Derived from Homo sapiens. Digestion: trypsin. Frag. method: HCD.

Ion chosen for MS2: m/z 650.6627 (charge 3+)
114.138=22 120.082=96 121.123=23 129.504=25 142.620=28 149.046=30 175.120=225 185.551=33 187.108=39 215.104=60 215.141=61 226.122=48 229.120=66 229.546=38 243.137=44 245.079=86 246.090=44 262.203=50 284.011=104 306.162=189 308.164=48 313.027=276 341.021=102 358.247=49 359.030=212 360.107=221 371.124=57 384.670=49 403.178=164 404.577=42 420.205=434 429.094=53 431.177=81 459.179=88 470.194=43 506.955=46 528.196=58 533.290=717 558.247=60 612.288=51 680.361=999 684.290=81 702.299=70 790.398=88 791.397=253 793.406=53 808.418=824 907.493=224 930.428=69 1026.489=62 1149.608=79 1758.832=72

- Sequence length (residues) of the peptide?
  It has 17 residues.

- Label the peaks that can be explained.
  m/z 120.082: imm(F)
m/z 175.120: y_1
m/z 187.108: int(SV)
m/z 215.104: int(VD)
m/z 215.141: int(EL-CO)
m/z 226.122: b_3-H2O
m/z 229.120: int(VE)
m/z 243.137: int(EL)
m/z 245.079: int(DE)
m/z 306.162: y_2
m/z 360.107: int(DED)
m/z 403.178: y_3-NH3
m/z 420.205: y_3
m/z 459.179: int(VDED)
m/z 470.194: b_5-H2O
m/z 533.290: y_4
m/z 680.361: y_5
m/z 684.290: b_7-H2O
m/z 702.299: b_7
m/z 791.397: y_6-NH3
m/z 808.418: y_6
m/z 907.493: y_7
m/z 1149.608: y_9
m/z 1758.832: b_16-NH3

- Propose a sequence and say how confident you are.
  #1 GSVDEDVVELVQFLNMR: 99%